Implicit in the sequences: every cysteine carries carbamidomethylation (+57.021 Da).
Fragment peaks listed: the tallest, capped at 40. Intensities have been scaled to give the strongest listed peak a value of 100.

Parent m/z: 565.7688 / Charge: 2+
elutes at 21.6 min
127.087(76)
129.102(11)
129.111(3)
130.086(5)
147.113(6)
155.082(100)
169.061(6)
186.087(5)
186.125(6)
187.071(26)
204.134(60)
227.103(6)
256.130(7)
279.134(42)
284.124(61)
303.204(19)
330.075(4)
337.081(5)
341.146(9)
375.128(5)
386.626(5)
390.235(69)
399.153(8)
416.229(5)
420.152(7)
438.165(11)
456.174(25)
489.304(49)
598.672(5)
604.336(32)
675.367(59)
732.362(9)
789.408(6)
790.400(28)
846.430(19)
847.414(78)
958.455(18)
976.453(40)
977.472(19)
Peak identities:
mz,ion
147.11,y1
204.13,y2
303.20,y3
390.24,y4
489.30,y5
604.34,y6
675.37,y7
790.40,y8
847.41,y9
976.45,y10
155.08,b2
284.12,b3
341.15,b4
456.17,b5
129.10,y1-H2O
130.09,y1-NH3
186.13,y2-H2O
958.46,y10-H2O
438.17,b5-H2O
127.09,a2
256.13,a3
169.06,internal EG-H2O
187.07,internal EG
227.10,internal PE
399.15,internal PEGD
Possible sequences:
1. GPEGDAN(+0.98)VSVGK 0.99
Modifications: deamidation on N7
Explained intensity: 85%
Source protein: Sodium- and chloride-dependent glycine transporter 2 (SLC6A5, Q9Y345)
Protein positions: 127-138
Organism: Homo sapiens
Order not fixed by the main ion series: G1-P2

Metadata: In terms of species, the sample is from Homo sapiens. Proteolytic enzyme: trypsin. Tandem mass spectra were obtained by HCD.